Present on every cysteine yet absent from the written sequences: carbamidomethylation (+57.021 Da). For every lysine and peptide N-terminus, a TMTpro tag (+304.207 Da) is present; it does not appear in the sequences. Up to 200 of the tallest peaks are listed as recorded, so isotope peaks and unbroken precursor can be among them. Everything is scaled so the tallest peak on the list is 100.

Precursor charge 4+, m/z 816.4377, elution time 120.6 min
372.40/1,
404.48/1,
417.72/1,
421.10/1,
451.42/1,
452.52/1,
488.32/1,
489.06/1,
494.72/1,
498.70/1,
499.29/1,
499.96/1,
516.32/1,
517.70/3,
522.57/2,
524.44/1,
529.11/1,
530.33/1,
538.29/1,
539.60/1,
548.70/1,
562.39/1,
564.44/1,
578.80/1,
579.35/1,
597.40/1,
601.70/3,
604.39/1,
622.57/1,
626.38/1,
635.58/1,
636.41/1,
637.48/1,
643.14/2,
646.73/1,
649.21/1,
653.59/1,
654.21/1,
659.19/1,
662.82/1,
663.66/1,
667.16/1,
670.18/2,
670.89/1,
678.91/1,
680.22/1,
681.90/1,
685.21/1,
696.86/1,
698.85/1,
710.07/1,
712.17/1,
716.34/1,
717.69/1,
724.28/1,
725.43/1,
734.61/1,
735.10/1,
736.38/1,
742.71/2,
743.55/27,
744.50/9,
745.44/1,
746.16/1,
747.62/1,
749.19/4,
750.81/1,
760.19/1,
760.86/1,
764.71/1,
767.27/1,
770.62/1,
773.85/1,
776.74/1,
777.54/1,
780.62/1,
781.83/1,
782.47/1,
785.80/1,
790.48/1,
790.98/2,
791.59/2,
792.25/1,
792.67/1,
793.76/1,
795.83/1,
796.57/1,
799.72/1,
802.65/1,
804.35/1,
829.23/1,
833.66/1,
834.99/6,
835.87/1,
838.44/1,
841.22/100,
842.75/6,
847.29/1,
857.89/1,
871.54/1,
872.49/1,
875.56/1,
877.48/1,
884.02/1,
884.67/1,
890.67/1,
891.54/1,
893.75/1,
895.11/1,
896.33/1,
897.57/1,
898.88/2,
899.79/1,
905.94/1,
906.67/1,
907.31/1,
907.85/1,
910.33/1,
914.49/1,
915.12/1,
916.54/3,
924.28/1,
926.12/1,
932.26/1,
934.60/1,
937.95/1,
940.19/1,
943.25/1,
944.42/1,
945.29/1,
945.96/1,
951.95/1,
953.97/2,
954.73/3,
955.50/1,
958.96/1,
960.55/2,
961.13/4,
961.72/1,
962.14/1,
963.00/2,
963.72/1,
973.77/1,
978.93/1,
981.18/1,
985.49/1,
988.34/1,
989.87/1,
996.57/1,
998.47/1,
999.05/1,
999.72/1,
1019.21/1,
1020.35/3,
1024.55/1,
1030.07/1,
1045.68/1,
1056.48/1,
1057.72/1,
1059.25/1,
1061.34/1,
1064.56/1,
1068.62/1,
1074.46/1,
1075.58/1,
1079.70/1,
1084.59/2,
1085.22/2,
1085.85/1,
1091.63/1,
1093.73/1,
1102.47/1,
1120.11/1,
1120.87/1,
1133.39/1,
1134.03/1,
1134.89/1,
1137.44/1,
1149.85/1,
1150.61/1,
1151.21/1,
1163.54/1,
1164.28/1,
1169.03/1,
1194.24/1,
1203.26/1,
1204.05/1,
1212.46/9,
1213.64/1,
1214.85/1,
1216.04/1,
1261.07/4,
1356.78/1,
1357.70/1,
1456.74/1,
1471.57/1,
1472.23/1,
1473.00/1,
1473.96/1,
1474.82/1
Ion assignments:
841.22,y22+++
743.55,b4
1212.46,y21++
744.50,b4 isotope
749.19,y13++
1261.07,y22++
961.13,b15-H2O++
517.70,b2
916.54,y24+++
1020.35,y17++
601.70,y5
898.88,y15++
Top candidate: VLPEPPSAEDQLWTAPELLRDPSLER
Probability correct: 0.99
Mods: only the fixed ones
Chemical formula: C140[13C]7H233N35[15N]2O46
Error: +0.3 ppm
Intensity explained: 59%
Backbone bonds with an ion: 7 of 25
Protein: Retinal guanylyl cyclase 1 (Gucy2e, P52785)
Taxon: Mus musculus
Measured neutral mass: 3261.722 Da

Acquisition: Biological source: Mus musculus. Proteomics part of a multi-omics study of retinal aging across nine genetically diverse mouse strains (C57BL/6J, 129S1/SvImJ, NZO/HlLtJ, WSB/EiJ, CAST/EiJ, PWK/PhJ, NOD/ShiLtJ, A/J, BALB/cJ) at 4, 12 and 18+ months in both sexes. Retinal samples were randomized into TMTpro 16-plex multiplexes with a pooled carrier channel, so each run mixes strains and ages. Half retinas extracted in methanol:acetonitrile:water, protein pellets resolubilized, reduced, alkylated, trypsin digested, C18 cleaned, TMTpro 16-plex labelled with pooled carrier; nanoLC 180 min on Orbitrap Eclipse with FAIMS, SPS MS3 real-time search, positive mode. Conditions of this sample: material: retina; mixed conditions: nine mouse strains at 4, 12 and 18 months, both sexes, plus pooled carrier channel. Digestion: trypsin. The instrument was Orbitrap Eclipse, and the fragmentation method was CID. Expect fragment mass errors of up to 0.5 m/z.